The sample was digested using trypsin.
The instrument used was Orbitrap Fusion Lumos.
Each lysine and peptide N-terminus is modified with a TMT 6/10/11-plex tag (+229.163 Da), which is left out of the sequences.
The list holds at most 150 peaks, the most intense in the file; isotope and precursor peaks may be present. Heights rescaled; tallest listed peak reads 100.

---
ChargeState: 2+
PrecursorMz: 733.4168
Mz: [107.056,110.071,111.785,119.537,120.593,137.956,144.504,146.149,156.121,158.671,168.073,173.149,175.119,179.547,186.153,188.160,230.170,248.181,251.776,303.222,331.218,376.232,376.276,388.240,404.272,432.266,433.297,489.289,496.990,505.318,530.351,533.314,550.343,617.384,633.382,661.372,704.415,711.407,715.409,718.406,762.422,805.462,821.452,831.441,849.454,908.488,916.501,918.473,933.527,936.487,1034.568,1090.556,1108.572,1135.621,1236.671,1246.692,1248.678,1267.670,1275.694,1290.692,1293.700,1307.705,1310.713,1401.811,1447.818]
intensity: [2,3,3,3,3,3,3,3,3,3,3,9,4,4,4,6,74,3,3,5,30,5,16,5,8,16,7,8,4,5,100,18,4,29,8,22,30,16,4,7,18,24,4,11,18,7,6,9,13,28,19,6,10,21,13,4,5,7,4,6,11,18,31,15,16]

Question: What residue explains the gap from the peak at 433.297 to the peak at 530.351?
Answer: The separation is 97.054, consistent with proline (P) at residue mass 97.053.

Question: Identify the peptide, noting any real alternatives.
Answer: TTTQTSSPGK
P(correct): 0.99
Not ruled out: nothing close

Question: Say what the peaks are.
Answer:
- y1, 376.276
- y2, 433.297
- y3, 530.351
- y4, 617.384
- y5, 704.415
- y6, 805.462
- y7, 933.527
- y8, 1034.568
- y9, 1135.621
- b1, 331.218
- b2, 432.266
- b3, 533.314
- b4, 661.372
- b5, 762.422
- b6, 849.454
- b7, 936.487
- b9, 1090.556
- y7-NH3, 916.501
- b6-H2O, 831.441
- b7-H2O, 918.473
- a1, 303.222
- a2, 404.272
- a3, 505.318
- a4, 633.382
- a6, 821.452
- a7, 908.488
- intact tag, 230.170

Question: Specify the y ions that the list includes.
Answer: y1, y2, y3, y4, y5, y6, y7, y8 and y9.

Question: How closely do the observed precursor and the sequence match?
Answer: Theory gives m/z 733.4168; the error is then +0.1 ppm.